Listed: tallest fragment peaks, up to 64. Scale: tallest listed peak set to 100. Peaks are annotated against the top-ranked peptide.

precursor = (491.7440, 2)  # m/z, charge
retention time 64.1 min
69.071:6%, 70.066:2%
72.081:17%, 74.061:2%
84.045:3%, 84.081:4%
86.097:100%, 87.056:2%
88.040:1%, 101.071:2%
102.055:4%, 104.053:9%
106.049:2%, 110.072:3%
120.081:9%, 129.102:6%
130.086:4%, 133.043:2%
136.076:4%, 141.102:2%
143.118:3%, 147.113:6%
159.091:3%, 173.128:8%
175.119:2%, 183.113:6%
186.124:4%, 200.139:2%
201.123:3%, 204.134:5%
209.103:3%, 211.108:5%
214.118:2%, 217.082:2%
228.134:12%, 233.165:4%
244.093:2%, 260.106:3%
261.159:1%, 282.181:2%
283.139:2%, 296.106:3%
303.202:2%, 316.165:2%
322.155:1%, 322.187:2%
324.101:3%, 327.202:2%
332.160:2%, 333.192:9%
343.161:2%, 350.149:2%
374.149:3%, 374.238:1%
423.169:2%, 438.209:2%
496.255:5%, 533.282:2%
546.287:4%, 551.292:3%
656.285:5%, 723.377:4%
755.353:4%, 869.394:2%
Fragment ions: immonium V 72.081; immonium K-NH3 84.081; immonium L/I 86.097; immonium N 87.056; y1-H2O 129.102; y1-NH3 130.086; immonium C(cam) 133.043; immonium Y 136.076; y1 147.113; immonium W 159.091; NV-CO internal 186.124; a2 200.139; b2-NH3 211.108; NV internal 214.118; b2 228.134; VC(cam) internal 260.106; C(cam)Y-CO internal 296.106; y2-NH3 316.165; YW-CO internal 322.155; C(cam)Y internal 324.101; b3 327.202; y2 333.192; YW internal 350.149; NVC(cam) internal 374.149; VC(cam)Y internal 423.169; y3 496.255; y4 656.285; y5 755.353; y6 869.394
Top candidate: INVC(cam)YWK (secure)
Monoisotopic mass: 981.4742 Da
Intensity explained: 66%
Cleavages seen: 6 of 6
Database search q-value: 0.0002
Organism: Dicentrarchus labrax
Further peaks fit a co-eluting peptide: AHGATIMAAVGDAVGK (3+, m/z 490.26): y2 204.134; b2 209.103; y3 303.202; y4 374.238; b5 438.209; y6 546.287; b6 551.292

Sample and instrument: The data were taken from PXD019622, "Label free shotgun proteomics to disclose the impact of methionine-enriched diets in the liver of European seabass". The origin of the sample is Dicentrarchus labrax. Protease for the digest: trypsin. Measurements were performed with Q Exactive as the instrument.